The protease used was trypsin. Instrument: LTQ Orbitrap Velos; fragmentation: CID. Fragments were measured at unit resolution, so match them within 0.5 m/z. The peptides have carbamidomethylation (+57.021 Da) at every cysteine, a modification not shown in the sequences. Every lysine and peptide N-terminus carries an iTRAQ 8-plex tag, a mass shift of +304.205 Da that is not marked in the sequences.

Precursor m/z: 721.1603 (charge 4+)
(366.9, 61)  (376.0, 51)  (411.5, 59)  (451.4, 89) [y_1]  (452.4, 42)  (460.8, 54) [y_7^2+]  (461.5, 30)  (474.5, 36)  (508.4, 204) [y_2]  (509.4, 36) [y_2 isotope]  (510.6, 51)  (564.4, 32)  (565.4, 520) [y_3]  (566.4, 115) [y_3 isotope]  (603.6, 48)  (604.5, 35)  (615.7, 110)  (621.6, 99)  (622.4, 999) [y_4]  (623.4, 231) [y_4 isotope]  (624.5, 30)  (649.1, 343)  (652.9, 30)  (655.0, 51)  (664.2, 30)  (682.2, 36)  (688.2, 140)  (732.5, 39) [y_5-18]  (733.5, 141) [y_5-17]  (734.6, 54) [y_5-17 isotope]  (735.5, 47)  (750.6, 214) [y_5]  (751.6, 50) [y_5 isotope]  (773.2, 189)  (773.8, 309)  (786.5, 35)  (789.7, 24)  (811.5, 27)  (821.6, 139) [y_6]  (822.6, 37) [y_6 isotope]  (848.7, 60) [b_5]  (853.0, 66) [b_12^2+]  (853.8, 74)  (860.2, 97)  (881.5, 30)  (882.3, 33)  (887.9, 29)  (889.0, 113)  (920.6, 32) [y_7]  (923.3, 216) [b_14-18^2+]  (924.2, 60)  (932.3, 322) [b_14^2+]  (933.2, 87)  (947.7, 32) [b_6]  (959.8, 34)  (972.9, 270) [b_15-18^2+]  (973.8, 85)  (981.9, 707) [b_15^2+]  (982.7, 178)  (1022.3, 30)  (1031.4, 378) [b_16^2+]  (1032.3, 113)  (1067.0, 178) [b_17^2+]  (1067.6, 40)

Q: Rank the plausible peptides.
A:
#1 VFLALVEEVEDRGTVVAQGGGK (prob. 99%)

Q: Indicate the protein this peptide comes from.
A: Protein unc-45 homolog A (Unc45a, Q32PZ3, Rattus norvegicus), residues 670 to 691.

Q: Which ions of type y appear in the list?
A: y1, y2, y3, y4, y5, y6 and y7.